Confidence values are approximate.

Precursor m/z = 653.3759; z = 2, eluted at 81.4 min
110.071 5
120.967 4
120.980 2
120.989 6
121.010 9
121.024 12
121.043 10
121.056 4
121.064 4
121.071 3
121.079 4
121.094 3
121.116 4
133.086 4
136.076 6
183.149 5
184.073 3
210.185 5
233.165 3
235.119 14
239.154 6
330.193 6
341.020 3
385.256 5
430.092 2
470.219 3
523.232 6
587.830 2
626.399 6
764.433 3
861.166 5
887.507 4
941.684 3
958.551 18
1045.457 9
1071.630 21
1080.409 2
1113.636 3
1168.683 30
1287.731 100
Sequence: HPIANFPLQRL
Est. probability: 99%
Lower-ranked matches: none
Elemental formula: C61H96N18O14 | Calculated mass: 1304.7353 Da | Error: +1.5 ppm | Bonds covered: 6 of 10 | Taxon: Homo sapiens | Observed mass: 1304.737 Da | Stretches of unproven order: N5-F6, P7-R10
Assignments:
110.071	immonium H
235.119	b2
330.193	b3-H2O
587.830	b10 2+
626.399	y5
887.507	y7
958.551	y8
1071.630	y9
1168.683	y10

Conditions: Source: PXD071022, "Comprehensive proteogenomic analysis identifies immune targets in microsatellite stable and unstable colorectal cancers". The sample material stems from Homo sapiens. Recorded for this sample: material: primary tumor tissue (rectum); clinical group: rectum adenocarcinoma; extract: HLA class I peptides (W6/32 immunoprecipitation). The peptides were measured without protease digestion. Mass spectrometer used: Orbitrap Ascend.